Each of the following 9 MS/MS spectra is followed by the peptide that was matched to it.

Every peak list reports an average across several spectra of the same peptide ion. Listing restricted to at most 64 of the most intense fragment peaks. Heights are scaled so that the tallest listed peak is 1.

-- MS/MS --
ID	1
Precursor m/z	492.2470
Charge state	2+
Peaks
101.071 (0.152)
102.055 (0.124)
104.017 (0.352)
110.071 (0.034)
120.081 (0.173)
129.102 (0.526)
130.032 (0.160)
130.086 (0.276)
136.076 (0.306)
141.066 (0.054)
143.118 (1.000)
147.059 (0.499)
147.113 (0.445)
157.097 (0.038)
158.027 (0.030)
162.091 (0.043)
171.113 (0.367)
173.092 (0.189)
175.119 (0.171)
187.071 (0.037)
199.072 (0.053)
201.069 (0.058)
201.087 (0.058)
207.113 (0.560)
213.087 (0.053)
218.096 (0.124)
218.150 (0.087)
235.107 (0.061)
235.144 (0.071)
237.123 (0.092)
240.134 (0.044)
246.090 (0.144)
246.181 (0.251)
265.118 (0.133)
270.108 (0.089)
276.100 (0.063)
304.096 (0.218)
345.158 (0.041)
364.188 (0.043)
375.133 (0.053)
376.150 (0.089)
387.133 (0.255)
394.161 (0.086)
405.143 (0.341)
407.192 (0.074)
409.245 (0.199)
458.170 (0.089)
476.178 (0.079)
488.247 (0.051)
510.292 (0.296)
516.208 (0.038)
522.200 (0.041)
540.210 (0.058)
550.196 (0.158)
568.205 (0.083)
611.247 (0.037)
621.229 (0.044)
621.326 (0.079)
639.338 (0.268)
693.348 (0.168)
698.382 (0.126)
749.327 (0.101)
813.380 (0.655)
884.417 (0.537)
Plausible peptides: {"VAC(+71.04)ETYVK": "high, 99%"}
Chemical formula: C43H70N10O14S
Calculated monoisotopic mass: 982.4794 Da
Matched intensity: 65%
Order taken from the database: none
Fragment matches:
143.118,a2
813.380,y6
884.417,y7
129.102,y1-H2O
147.113,y1
171.113,b2
405.143,internal-C(+71.04)ET
136.076,imm Y
510.292,y4
130.086,y1-NH3
639.338,y5
387.133,internal-C(+71.04)ET-H2O
246.181,y2
304.096,internal-C(+71.04)E
409.245,y3
246.090,internal-AC(+71.04)
265.118,internal-TY
218.096,internal-AC(+71.04)-CO
102.055,imm E
237.123,internal-TY-CO
376.150,internal-ETY-H2O
394.161,internal-ETY
568.205,internal-C(+71.04)ETY
476.178,internal-AC(+71.04)ET
621.326,y5-H2O
407.192,y6++
276.100,internal-C(+71.04)E-CO
375.133,internal-AC(+71.04)E
364.188,internal-TYV
345.158,b3

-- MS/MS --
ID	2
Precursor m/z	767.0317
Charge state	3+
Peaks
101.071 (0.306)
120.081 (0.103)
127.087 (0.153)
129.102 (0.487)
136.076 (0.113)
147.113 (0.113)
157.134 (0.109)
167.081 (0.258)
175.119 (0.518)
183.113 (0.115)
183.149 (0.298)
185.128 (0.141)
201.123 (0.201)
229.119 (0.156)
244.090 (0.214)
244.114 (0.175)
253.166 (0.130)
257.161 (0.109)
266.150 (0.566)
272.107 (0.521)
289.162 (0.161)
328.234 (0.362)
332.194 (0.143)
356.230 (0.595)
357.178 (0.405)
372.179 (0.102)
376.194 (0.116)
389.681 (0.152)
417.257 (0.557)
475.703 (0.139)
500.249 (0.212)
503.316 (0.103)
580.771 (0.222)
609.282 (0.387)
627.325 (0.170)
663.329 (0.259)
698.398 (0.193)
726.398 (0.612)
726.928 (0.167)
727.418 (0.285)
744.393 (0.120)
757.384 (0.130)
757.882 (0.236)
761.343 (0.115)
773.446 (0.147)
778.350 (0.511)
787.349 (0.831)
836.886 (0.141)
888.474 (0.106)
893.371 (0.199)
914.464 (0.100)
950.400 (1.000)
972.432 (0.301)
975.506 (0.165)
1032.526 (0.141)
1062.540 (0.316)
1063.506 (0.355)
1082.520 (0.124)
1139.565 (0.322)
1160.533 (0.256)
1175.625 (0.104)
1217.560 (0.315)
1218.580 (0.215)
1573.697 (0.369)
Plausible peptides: {"KAGVPC(+71.04)VPGSDGPLGDDMDKNR": "high, 99%"}
Chemical formula: C94H155N29O34S2
Calculated monoisotopic mass: 2298.0733 Da
Matched intensity: 57%
Order taken from the database: K1-G3, P5-C6, P8-D11, P13-L14, M18-D19
Fragment matches:
950.400,y8
787.349,y15++
726.398,b7
356.230,b4
417.257,y3
272.107,internal-PC(+71.04)
175.119,y1
778.350,y6
609.282,y11++
1573.697,y15
328.234,a4
1217.560,y11
972.432,y18++
663.329,y5
1160.533,y10
580.771,y10++
1218.580,b13-H2O
893.371,y7
698.398,a7
244.114,internal-PC(+71.04)-CO
627.325,b6
289.162,y2
389.681,y6++
836.886,y16++
475.703,y8++
1082.520,b11
183.113,b2-NH3
257.161,b3
120.081,b3-H2O++

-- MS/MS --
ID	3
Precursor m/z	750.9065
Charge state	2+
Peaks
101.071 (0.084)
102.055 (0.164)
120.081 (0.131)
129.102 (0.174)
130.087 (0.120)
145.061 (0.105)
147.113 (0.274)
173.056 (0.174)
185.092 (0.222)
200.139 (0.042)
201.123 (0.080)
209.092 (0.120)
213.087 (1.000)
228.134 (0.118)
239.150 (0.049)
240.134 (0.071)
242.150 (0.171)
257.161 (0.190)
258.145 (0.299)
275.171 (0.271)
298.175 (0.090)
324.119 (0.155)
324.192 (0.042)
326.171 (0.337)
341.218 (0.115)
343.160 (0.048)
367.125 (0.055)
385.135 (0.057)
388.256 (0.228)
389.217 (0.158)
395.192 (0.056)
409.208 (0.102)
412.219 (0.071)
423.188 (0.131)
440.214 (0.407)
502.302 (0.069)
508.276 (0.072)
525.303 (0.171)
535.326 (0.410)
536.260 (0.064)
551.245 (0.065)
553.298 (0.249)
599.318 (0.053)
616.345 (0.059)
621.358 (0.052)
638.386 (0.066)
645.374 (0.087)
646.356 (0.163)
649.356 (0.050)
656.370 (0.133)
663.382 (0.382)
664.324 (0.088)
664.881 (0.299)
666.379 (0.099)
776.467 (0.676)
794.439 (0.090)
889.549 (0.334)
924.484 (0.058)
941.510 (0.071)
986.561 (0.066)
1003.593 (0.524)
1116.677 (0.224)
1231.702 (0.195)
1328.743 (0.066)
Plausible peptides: {"(+43.01)-EPDLNLLQFLQK": "high, 99%"}
Chemical formula: C68H109N17O21
Calculated monoisotopic mass: 1499.7984 Da
Matched intensity: 81%
Order taken from the database: none
Fragment matches:
213.087,internal-PD
776.467,y6
1003.593,y8
535.326,y4
440.214,internal-PDLN
663.382,y5
326.171,internal-PDL
889.549,y7
664.881,y11++
258.145,y2-NH3
147.113,y1
275.171,y2
553.298,internal-PDLNL
388.256,y3
1116.677,y9
185.092,internal-PD-CO
1231.702,y10
257.161,y2-H2O
173.056,b1
129.102,y1-H2O
242.150,internal-LQ
102.055,imm E
646.356,y5-NH3
389.217,internal-LQF
656.370,y11-NH3++
120.081,imm F
130.087,y1-NH3
228.134,internal-LN
341.218,internal-LNL
145.061,a1
666.379,internal-PDLNLL
101.071,imm Q
502.302,y8++
986.561,y8-NH3
385.135,b3
367.125,b3-H2O
343.160,internal-DLN
200.139,internal-LN-CO

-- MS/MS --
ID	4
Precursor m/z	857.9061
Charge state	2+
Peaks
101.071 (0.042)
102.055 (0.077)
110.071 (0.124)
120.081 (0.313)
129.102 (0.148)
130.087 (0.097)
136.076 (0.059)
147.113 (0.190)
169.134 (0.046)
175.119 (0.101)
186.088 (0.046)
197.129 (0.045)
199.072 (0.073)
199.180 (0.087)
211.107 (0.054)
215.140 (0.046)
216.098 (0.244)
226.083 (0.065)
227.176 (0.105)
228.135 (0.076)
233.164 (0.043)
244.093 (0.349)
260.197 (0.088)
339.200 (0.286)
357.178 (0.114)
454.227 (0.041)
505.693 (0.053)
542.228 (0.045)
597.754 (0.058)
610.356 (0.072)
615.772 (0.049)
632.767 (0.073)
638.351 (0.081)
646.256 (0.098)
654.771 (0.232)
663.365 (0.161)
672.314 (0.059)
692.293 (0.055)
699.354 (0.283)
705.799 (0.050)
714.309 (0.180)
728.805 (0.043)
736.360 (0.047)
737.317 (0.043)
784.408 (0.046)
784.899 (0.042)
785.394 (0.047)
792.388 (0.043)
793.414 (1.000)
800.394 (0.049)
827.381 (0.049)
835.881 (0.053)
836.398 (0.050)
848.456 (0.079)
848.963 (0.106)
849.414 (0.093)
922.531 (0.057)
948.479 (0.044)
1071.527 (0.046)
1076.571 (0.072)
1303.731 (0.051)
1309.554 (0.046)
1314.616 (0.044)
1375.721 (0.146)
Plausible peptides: {"NELNEAAETLANFLK + a potassium ion in place of a proton (+37.956 Da) (site open)": "fairly high, 90%"}
Fragment matches:
244.093,b2
120.081,imm F
216.098,a2
147.113,y1
129.102,y1-H2O
357.178,b3
130.087,y1-NH3
260.197,y2
102.055,imm E
226.083,b2-H2O
736.360,y13++

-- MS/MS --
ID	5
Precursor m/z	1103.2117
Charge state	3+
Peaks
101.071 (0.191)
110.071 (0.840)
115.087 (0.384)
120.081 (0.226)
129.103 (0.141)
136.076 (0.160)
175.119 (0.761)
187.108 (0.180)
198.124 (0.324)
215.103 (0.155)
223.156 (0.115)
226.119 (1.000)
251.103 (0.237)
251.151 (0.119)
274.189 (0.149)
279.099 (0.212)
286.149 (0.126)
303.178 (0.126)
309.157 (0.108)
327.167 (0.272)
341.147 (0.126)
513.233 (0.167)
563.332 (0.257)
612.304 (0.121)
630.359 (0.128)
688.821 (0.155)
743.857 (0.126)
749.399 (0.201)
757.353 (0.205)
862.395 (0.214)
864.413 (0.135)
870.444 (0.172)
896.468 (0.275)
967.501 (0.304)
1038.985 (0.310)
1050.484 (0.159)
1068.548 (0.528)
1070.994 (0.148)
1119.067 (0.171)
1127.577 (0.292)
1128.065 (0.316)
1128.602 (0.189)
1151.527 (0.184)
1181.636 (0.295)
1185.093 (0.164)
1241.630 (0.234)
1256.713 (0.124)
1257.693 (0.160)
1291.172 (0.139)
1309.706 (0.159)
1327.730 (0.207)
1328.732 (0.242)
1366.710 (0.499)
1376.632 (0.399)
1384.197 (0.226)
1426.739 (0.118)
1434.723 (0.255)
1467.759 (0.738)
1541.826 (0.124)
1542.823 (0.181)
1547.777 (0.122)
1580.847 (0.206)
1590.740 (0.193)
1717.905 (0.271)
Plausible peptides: {"VDPQTGEVIDQGTLDHLTGQLTAFGEFIQR + a sodium ion in place of a proton (+21.982 Da) (site open)": "high, 99%"}
Fragment matches:
226.119,internal-PQ
110.071,imm H
175.119,y1
1467.759,y13
1068.548,y9
1366.710,y12
198.124,internal-PQ-CO
1128.065,y20++ isotope
967.501,y8
1181.636,y10
1127.577,y20++
896.468,y7
327.167,internal-PQT
1717.905,y15
563.332,y4
1434.723,y26++
251.103,internal-LD(+21.98)
1241.630,y22++
120.081,imm F
1384.197,y25++
1580.847,y14
749.399,y6
1590.740,b15
101.071,imm Q
187.108,a2
1119.067,y20-NH3++
513.233,internal-PQTGE
1185.093,y21++
1309.706,y11
215.103,b2
1291.172,y23++
864.413,b16++
303.178,y2
341.147,internal-DPQ
286.149,y2-NH3
612.304,internal-PQTGEV
251.151,internal-HL
223.156,internal-HL-CO
309.157,internal-PQT-H2O

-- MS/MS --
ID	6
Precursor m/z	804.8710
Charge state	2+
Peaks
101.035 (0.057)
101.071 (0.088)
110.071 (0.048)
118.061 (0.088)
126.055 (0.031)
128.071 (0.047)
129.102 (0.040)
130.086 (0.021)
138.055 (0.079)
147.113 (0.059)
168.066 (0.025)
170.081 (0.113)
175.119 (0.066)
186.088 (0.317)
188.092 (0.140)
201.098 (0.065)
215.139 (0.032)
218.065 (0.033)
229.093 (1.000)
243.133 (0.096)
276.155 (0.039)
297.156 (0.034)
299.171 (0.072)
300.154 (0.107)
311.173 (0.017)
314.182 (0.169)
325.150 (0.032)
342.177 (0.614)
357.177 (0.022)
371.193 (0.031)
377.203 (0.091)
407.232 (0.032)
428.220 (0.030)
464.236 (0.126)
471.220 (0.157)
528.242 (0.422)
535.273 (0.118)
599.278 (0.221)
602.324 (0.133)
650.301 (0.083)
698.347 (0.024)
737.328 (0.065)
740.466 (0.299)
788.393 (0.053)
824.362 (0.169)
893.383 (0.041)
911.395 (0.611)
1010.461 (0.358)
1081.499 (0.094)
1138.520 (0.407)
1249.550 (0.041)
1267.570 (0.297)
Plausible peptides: {"(+43.01)-GQIEGAVSSSDASTEK": "high, 99%"}
Chemical formula: C63H105N19O30
Calculated monoisotopic mass: 1607.7275 Da
Matched intensity: 78%
Order taken from the database: none
Fragment matches:
229.093,b2
342.177,b3
911.395,y9
528.242,b5
1138.520,y12
1010.461,y10
1267.570,y13
599.278,b6
314.182,a3
824.362,y8
471.220,b4
464.236,y4
535.273,y5
300.154,internal-IEG
243.133,internal-IE
1081.499,y11
377.203,y3
101.071,imm Q
650.301,y6
201.098,a2
737.328,y7
147.113,y1
101.035,b1
1249.550,y13-H2O
893.383,y9-H2O
129.102,y1-H2O
276.155,y2
215.139,internal-IE-CO
325.150,b3-NH3
371.193,internal-QIE
428.220,internal-QIEG
698.347,b7
357.177,internal-EGAV
130.086,y1-NH3

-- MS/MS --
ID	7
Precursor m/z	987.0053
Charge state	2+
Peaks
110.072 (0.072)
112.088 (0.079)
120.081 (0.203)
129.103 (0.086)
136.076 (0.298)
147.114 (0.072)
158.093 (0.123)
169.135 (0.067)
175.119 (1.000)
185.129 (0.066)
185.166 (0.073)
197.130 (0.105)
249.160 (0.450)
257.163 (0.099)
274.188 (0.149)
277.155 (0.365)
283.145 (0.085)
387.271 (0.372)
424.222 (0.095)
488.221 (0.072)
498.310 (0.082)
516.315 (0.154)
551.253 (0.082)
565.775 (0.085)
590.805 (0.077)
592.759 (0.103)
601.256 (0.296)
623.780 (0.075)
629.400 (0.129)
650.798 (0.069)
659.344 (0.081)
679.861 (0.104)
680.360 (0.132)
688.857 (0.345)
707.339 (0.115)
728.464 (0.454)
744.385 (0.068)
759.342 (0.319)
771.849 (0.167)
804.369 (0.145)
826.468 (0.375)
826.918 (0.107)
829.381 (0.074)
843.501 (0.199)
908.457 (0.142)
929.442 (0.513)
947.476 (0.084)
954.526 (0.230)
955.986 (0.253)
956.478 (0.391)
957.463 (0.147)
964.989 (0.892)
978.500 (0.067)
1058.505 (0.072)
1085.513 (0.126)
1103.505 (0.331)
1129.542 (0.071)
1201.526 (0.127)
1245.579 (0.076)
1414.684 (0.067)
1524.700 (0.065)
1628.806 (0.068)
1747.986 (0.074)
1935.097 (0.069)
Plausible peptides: {"LYFEPVTLEDVLEIVR with a potassium ion in place of a proton (+37.956 Da); the site is not settled": "high, 99%"}
Fragment matches:
175.119,y1
728.464,y6
249.160,a2
826.468,y7-NH3
387.271,y3
277.155,b2
136.076,imm Y
954.526,y8-H2O
120.081,imm F
843.501,y7
516.315,y4
274.188,y2
629.400,y5
158.093,y1-NH3
197.130,internal-PV
257.163,y2-NH3
424.222,b3
498.310,y4-H2O
112.088,imm R-NH3
169.135,internal-PV-CO
978.500,prec-NH3++

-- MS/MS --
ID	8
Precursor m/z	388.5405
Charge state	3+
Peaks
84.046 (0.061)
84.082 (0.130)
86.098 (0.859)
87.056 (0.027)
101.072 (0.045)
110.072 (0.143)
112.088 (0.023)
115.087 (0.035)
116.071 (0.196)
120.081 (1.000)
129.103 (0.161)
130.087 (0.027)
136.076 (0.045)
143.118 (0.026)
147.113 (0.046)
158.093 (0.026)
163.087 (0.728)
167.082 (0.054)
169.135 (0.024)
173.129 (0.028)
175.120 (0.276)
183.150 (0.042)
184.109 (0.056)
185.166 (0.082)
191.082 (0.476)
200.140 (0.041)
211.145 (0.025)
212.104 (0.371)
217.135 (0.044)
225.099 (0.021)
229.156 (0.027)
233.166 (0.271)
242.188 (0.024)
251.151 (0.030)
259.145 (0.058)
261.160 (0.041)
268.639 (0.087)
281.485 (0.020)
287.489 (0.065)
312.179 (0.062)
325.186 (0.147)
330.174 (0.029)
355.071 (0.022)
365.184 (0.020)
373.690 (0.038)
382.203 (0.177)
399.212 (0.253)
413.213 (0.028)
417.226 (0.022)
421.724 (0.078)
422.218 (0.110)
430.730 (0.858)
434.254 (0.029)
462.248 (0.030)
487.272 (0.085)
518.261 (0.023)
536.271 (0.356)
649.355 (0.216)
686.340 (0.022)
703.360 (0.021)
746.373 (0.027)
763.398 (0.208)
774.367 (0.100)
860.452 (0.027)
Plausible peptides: {"(+43.01)-FLPNLHSHR": "high, 99%"}
Chemical formula: C52H78N18O13
Calculated monoisotopic mass: 1162.5996 Da
Matched intensity: 80%
Order taken from the database: none
Fragment matches:
120.081,imm F
86.098,imm L/I
430.730,y7++
163.087,a1
191.082,b1
212.104,internal-PN
536.271,y4
175.120,y1
399.212,y3
649.355,y5
763.398,y6
382.203,y6++
325.186,y8+++
110.072,imm H
422.218,y7-NH3++
268.639,y4++
487.272,y8++
421.724,y7-H2O++
287.489,y7+++
312.179,y2
184.109,internal-PN-CO
183.150,internal-LP-CO
373.690,y6-NH3++
251.151,internal-LH
462.248,internal-PNLH
87.056,imm N
746.373,y6-NH3
860.452,y7
158.093,y1-NH3
211.145,internal-LP
112.088,imm R-NH3
518.261,y4-H2O
686.340,internal-PNLHSH
225.099,internal-HS

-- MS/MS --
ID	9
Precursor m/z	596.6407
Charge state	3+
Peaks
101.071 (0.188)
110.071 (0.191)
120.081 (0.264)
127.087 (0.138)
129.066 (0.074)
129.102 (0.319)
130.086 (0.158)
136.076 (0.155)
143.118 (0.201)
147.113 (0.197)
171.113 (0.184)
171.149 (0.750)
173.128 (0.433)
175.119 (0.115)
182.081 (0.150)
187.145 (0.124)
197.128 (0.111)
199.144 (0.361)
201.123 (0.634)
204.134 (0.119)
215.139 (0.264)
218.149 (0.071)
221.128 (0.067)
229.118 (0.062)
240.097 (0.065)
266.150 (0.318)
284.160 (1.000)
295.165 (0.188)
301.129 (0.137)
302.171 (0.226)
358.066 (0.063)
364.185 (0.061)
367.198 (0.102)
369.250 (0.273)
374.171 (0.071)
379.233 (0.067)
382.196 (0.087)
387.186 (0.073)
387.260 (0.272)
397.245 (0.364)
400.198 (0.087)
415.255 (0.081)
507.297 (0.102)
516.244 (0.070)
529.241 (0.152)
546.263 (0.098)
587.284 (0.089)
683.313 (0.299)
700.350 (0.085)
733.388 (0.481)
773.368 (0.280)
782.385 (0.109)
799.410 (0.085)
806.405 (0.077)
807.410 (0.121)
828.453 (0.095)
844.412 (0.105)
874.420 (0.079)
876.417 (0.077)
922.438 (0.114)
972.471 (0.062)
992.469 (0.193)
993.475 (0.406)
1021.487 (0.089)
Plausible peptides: {"HYVEK(+43.01)VQQPEFAAAK": "high, 99%"}
Chemical formula: C81H122N22O24
Calculated monoisotopic mass: 1786.9002 Da
Matched intensity: 34%
Order taken from the database: H1-Y2, K5-V6, P9-E10, F11-A13
Fragment matches:
201.123,y2-NH3
733.388,y7
129.102,y1-H2O
683.313,b5-NH3
120.081,imm F
147.113,y1
110.071,imm H
101.071,imm Q
130.086,y1-NH3
136.076,imm Y
529.241,b4
301.129,b2
782.385,b6-NH3
844.412,y8-NH3
367.198,y7++
507.297,y5
587.284,internal-PEFAAA
400.198,b3
799.410,b6
374.171,internal-PEF
218.149,y2
516.244,internal-PEFAA
972.471,y9-NH3

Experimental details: The sample analysed here came from Escherichia coli. How were the ions fragmented? By HCD.